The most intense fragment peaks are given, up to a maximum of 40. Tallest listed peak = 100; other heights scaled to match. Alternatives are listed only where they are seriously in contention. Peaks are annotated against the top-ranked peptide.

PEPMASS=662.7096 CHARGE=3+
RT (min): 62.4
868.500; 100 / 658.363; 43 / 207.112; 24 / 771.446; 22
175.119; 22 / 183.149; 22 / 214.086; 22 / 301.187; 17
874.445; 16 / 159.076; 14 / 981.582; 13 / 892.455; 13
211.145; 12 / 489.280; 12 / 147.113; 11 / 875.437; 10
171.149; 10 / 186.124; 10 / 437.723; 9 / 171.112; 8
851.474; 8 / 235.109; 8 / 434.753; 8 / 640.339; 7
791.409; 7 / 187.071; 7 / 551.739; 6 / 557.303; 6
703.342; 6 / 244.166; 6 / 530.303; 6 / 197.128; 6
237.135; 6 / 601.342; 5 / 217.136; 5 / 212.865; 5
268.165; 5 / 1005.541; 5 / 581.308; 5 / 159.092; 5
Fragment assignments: 868.500 y9, 658.363 y7, 207.112 a2, 771.446 y8, 175.119 y1, 183.149 internal-IP-CO, 874.445 b9-H2O, 981.582 y10, 892.455 b9, 211.145 internal-IP, 875.437 b9-NH3, 186.124 internal-GK, 437.723 b9-H2O++, 171.112 internal-LG, 851.474 y9-NH3, 235.109 b2, 434.753 y9++, 791.409 b8, 530.303 y5, 601.342 y6, 268.165 internal-PLG, 1005.541 b10
Sequences that fit:
  SFGKGSVQTIIPLGANGAIR (firm)
Modifications: none
Elemental formula: C88H148N26O26
Theoretical neutral mass: 1985.1058 Da
Error: +0.6 ppm
Share of listed intensity explained: 71%
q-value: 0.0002

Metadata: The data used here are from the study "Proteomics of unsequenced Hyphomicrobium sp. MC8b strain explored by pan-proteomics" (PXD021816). organism=Hyphomicrobium sp. MC8b. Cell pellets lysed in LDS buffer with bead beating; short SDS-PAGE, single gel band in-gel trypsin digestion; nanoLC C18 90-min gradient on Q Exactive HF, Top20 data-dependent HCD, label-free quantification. Experimental condition: strain: MC8b; material: cells; medium: mineral minimal medium; time: exponential phase; genome: PRJEB40967. Proteins were subjected to digestion with trypsin. Data acquired on Q Exactive HF.